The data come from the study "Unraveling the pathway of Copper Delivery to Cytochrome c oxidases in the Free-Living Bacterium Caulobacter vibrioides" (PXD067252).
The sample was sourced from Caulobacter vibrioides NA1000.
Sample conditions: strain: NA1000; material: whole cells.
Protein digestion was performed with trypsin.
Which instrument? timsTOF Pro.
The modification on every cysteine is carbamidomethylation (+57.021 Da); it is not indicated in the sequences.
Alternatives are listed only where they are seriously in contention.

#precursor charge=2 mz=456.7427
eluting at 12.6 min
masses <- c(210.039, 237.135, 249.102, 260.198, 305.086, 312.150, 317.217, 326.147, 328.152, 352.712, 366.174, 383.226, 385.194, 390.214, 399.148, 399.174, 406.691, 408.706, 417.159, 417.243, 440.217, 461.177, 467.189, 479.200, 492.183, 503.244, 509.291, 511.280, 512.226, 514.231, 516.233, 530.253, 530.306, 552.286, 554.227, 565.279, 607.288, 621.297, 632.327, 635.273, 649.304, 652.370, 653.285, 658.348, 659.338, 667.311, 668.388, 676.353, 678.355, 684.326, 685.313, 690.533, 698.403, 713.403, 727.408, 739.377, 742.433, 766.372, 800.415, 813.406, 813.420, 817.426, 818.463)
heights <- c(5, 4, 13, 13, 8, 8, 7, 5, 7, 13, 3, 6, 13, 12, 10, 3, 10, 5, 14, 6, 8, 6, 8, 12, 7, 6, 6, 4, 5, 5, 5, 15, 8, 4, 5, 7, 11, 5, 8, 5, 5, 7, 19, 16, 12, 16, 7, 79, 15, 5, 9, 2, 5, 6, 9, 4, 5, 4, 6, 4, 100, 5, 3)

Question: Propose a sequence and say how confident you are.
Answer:
1) VHEETGLK | very strong

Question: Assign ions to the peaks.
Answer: 676.353: y6 | 653.285: b6 | 658.348: y6-18 | 417.159: internal-EETG | 260.198: y2 | 659.338: y6-17 | 317.217: y3 | 635.273: b6-18 | 766.372: b7 | 237.135: b2 | 813.406: y7 | 366.174: b3

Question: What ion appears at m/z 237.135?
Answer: The ion b2 gives the peak at m/z 237.135; it corresponds to the first 2 residues (VH), charge 1+.

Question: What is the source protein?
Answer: Exopolyphosphatase GppA (CCNA_01686, A0A0H3C8J7), residues 117 to 124.

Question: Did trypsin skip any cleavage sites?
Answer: No missed sites.